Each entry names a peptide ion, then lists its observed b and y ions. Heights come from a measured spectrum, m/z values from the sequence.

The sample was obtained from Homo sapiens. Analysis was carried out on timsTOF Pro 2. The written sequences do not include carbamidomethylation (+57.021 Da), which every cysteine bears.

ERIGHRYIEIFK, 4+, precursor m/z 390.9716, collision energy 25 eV
(286.151, 359) b2
(294.181, 348) y2
(297.161, 543) b5²⁺
(375.212, 999) b6²⁺
(399.235, 366) b3
(407.265, 258) y3
(456.257, 383) b4
(456.744, 661) b7²⁺
(484.782, 393) y7²⁺
(513.286, 515) b8²⁺
(536.308, 279) y4
(553.311, 334) y8²⁺
(577.807, 720) b9²⁺
(593.315, 282) b5
(634.349, 407) b10²⁺
(649.392, 118) y5
(707.883, 31) b11²⁺
(812.455, 219) y6

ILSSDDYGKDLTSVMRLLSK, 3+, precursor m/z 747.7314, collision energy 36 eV
(227.175, 419) b2
(234.145, 269) y2
(314.207, 246) b3
(516.266, 221) b5
(574.347, 387) y10²⁺
(616.414, 231) y5
(747.455, 203) y6
(805.950, 236) y14²⁺
(846.523, 216) y7
(863.464, 75) y15²⁺
(891.441, 193) b16²⁺
(920.977, 284) y16²⁺
(933.555, 221) y8
(947.983, 201) b17²⁺
(964.493, 256) y17²⁺
(1004.525, 281) b18²⁺
(1008.009, 999) y18²⁺
(1034.603, 249) y9
(1064.551, 600) y19²⁺
(1094.500, 231) b10
(1147.687, 93) y10
(1207.584, 166) b11
(1262.714, 95) y11
(1308.632, 48) b12

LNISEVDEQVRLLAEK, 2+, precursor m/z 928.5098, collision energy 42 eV
(228.134, 999) b2
(347.193, 62) y3
(557.293, 689) b5
(573.361, 324) y5
(656.361, 772) b6
(729.462, 744) y6
(771.388, 779) b7
(1085.631, 538) y9
(1200.658, 331) y10
(1283.659, 124) b11
(1428.769, 248) y12

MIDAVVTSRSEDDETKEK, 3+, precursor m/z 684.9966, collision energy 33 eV
(360.159, 462) b3
(375.187, 120) y6²⁺
(431.196, 594) b4
(505.298, 360) y4
(530.264, 354) b5
(662.305, 537) y11²⁺
(712.829, 822) y12²⁺
(749.368, 542) y6
(762.363, 999) y13²⁺
(811.897, 925) y14²⁺
(847.416, 691) y15²⁺
(864.395, 394) y7
(904.929, 645) y16²⁺
(961.471, 617) y17²⁺

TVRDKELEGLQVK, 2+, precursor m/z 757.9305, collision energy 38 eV
(246.181, 380) y2
(357.224, 687) b3
(374.240, 329) y3
(472.251, 653) b4
(786.472, 295) y7
(842.473, 772) b7
(915.515, 261) y8
(971.516, 233) b8
(1141.621, 136) b10
(1158.636, 999) y10
(1269.680, 607) b11
(1368.748, 329) b12

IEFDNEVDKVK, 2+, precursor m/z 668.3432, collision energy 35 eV
(374.276, 789) y3
(390.202, 414) b3
(489.303, 382) y4
(505.229, 636) b4
(588.372, 846) y5
(619.272, 547) b5
(717.414, 503) y6
(748.315, 999) b6
(831.457, 477) y7
(847.383, 140) b7
(946.484, 516) y8
(962.410, 331) b8
(1090.505, 318) b9
(1093.552, 700) y9
(1222.595, 395) y10

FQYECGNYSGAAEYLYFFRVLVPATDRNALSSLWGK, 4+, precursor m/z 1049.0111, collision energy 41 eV
(439.198, 764) b3
(568.240, 106) b4
(677.362, 799) y6
(728.271, 564) b5
(899.335, 529) b7
(1062.399, 576) b8
(1149.431, 999) b9
(1206.452, 118) b10
(1220.660, 118) y21²⁺
(1614.860, 106) y15

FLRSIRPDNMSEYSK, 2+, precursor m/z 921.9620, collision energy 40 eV
(617.377, 898) b5
(744.323, 641) y6
(858.366, 852) y7
(985.558, 999) b8
(1226.547, 697) y10
(1230.641, 980) b10

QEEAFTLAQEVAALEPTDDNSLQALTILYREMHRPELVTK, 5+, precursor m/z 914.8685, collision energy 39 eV
(258.108, 999) b2
(458.188, 649) b4
(605.257, 634) b5
(706.304, 522) b6
(819.388, 552) b7
(890.425, 343) b8
(979.568, 268) y8
(1018.484, 455) b9
(1035.580, 239) y17²⁺
(1099.609, 842) y18²⁺
(1147.527, 566) b10
(1246.595, 186) b11
(1256.689, 611) y21²⁺
(1317.632, 261) b12
(1470.766, 925) y25²⁺

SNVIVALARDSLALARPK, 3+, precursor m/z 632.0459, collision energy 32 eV
(202.082, 178) b2
(301.151, 253) b3
(414.235, 170) b4
(471.304, 63) y4
(513.303, 137) b5
(563.838, 145) y10²⁺
(584.388, 88) y5
(599.357, 235) y11²⁺
(655.425, 138) y6
(655.899, 69) y12²⁺
(691.417, 388) y13²⁺
(740.952, 999) y14²⁺
(768.509, 81) y7
(797.494, 304) y15²⁺
(825.986, 126) b16²⁺
(847.028, 175) y16²⁺
(1126.621, 46) b11
(1126.669, 66) y10
(1239.706, 48) b12